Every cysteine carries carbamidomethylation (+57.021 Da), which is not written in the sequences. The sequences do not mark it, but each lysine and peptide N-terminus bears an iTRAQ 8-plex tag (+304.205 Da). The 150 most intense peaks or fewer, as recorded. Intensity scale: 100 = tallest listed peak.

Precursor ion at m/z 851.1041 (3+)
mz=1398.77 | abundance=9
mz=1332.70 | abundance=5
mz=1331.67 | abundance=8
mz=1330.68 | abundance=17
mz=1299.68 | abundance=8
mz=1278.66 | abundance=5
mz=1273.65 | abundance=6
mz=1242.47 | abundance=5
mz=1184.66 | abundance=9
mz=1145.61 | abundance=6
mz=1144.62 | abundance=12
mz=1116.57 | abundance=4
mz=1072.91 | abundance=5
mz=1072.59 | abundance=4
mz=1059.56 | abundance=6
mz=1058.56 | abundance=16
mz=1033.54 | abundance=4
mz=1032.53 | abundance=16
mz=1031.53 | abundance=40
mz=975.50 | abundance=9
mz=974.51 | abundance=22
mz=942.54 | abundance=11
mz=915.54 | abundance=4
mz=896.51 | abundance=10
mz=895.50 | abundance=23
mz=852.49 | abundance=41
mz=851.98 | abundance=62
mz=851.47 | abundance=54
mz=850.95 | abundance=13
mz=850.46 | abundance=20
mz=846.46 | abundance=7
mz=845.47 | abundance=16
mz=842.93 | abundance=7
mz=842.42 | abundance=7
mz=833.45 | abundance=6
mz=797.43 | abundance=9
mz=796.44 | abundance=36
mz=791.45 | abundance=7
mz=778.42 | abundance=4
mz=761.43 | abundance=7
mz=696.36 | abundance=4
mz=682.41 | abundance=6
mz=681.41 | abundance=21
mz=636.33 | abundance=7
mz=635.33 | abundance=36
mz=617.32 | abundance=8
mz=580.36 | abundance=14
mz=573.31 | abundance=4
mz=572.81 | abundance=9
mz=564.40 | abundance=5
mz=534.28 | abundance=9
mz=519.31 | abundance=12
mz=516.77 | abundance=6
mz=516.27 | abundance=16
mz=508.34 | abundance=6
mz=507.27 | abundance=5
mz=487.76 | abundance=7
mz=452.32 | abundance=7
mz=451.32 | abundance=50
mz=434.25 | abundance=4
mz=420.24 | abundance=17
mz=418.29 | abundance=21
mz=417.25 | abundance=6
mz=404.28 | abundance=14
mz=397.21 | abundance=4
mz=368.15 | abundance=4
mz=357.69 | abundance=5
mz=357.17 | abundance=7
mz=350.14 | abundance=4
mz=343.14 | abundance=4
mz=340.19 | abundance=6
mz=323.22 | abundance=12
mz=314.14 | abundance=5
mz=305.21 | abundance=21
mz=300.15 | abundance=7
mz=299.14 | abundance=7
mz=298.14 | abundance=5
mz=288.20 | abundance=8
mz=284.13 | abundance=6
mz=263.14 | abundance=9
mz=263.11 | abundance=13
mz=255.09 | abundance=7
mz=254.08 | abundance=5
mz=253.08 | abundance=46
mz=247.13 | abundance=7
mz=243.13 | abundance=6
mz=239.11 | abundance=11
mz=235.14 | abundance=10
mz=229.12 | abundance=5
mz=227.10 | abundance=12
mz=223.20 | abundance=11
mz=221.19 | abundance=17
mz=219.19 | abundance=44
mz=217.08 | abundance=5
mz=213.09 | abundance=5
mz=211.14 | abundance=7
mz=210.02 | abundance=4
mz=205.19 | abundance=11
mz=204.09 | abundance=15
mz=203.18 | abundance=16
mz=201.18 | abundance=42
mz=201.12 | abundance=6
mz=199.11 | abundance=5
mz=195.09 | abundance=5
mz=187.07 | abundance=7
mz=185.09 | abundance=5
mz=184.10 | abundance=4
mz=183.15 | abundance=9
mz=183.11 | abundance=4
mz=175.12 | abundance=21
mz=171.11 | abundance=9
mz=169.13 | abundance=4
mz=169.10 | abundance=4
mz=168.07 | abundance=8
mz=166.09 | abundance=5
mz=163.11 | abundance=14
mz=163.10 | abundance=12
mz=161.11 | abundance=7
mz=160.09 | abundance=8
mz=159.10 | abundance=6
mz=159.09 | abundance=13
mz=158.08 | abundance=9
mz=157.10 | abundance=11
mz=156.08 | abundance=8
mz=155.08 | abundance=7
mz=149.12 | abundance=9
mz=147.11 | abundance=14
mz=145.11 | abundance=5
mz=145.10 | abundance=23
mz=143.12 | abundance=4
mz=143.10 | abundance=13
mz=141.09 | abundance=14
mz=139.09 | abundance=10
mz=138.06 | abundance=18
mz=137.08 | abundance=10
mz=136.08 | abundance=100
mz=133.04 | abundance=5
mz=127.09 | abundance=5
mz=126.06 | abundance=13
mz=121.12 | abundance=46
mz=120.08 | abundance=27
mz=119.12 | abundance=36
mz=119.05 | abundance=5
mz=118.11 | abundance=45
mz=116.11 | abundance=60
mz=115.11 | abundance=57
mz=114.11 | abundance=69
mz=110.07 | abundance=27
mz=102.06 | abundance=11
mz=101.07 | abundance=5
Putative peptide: DNTPLEGLEGYYVDTEK
Confidence: 99%
Calculated monoisotopic mass: 2550.2951 Da
Precursor mass error: -1.8 ppm
Intensity explained: 43%
Bond coverage: 15 of 16
Organism: Penaeus vannamei
Measured neutral mass: 2550.290 Da
Fragment annotation:
| m/z | ion |
|---|---|
| 451.32 | y1 |
| 580.36 | y2 |
| 681.41 | y3 |
| 796.44 | y4 |
| 895.50 | y5 |
| 1058.56 | y6 |
| 1278.66 | y8 |
| 420.24 | b1 |
| 534.28 | b2 |
| 635.33 | b3 |
| 845.47 | b5 |
| 974.51 | b6 |
| 1031.53 | b7 |
| 1144.62 | b8 |
| 1273.65 | b9 |
| 1330.68 | b10 |
| 778.42 | y4-18 |
| 516.27 | b2-18 |
| 617.32 | b3-18 |
| 300.15 | internal LEG |
| 340.19 | internal PLE |
| 350.14 | internal EGY |
| 357.17 | internal GLEG |
| 397.21 | internal PLEG |
| 102.06 | imm E |
| 136.08 | imm Y |
| 114.11 | tag reporter |
| 115.11 | tag reporter |
| 116.11 | tag reporter |
| 118.11 | tag reporter |
| 119.12 | tag reporter |
| 121.12 | tag reporter |
| 137.08 | imm Y M+1 |
| 452.32 | y1 M+1 |
| 636.33 | b3 M+1 |
| 682.41 | y3 M+1 |
| 797.43 | y4 M+1 |
| 846.46 | b5 M+1 |
| 896.51 | y5 M+1 |
| 1032.53 | b7 M+1 |
| 1033.54 | b7 M+2 |
| 1059.56 | y6 M+1 |

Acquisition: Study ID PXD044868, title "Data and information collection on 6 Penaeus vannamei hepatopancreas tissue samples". The origin of the sample is Penaeus vannamei. The sample: material: hepatopancreas; treatment: white spot syndrome virus infection; time: 12 h post infection. Proteolytic enzyme: trypsin. Instrument | Q Exactive HF.